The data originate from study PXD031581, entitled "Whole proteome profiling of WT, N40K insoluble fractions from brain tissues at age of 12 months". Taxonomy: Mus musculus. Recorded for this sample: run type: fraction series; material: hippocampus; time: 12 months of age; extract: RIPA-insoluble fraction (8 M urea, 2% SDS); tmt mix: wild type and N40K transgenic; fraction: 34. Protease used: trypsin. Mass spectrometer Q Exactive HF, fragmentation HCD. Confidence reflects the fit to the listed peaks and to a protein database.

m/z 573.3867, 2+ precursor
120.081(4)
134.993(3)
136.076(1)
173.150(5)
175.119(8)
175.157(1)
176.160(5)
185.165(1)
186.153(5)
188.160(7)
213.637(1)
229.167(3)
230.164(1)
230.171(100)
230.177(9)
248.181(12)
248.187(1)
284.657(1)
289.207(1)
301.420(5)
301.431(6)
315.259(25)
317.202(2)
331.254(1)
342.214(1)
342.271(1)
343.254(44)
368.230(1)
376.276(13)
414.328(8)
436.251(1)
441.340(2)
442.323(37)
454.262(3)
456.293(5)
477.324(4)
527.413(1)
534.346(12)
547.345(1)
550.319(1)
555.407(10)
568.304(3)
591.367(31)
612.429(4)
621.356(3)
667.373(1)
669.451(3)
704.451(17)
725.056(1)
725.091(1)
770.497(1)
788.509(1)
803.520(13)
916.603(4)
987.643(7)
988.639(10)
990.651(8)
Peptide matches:
* [+229.1629]-LVIGGTK[+229.1629]: uncertain
* [+229.1629]-IVLGGTK[+229.1629]: uncertain
These differ only by I and L, which have the same mass.
Measured neutral mass: 1144.759 Da
Matched peaks (top candidate): 230.171 cleaved tag, 315.259 a1, 343.254 b1, 376.276 y1, 414.328 a2, 442.323 b2, 477.324 y2, 527.413 a3, 534.346 y3, 555.407 b3, 591.367 y4, 612.429 b4, 669.451 b5, 704.451 y5, 770.497 b6, 803.520 y6